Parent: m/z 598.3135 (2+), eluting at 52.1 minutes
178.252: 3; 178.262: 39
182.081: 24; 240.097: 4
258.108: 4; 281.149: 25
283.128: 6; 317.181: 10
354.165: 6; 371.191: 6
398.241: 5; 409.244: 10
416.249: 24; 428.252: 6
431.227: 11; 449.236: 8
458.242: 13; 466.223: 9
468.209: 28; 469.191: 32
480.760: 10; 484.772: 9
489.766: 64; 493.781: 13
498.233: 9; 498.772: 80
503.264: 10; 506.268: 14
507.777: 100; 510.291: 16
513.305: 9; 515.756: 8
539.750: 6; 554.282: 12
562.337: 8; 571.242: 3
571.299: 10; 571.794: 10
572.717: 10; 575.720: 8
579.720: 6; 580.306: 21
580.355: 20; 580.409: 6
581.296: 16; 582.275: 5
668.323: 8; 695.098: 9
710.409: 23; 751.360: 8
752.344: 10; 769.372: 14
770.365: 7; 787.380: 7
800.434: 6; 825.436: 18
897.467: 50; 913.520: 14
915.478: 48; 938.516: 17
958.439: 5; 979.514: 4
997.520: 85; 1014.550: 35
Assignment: QELDLSTKVY, probability 99%
Mods: none | Calculated monoisotopic mass: 1194.6132 Da | Matched intensity: 64% | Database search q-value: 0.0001 | From protein: Zinc finger protein 652 (ZNF652, Q9Y2D9) | Taxon: Homo sapiens | Measured neutral mass: 1194.612 Da
Fragment annotation: y1 (182.081), b2-18 (240.097), b2 (258.108), y2 (281.149), internal STK (317.181), b3-17 (354.165), b3 (371.191), y3 (409.244), internal STKV (416.249), b8-18^2 (449.236), b8^2 (458.242), b4-18 (468.209), b4-17 (469.191), b9-18^2 (498.772), b9^2 (507.777), y4 (510.291), b5-18 (581.296), b5-17 (582.275), b6-18 (668.323), y6 (710.409), b7-18 (769.372), b7 (787.380), y7 (825.436), b8-18 (897.467), b8 (915.478), y8 (938.516), b9-17 (997.520), b9 (1014.550)

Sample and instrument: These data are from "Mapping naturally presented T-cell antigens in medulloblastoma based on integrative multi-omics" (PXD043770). The sample originates from Homo sapiens. The peptides were measured without protease digestion. MS instrument: Orbitrap Fusion Lumos | fragmentation: CID.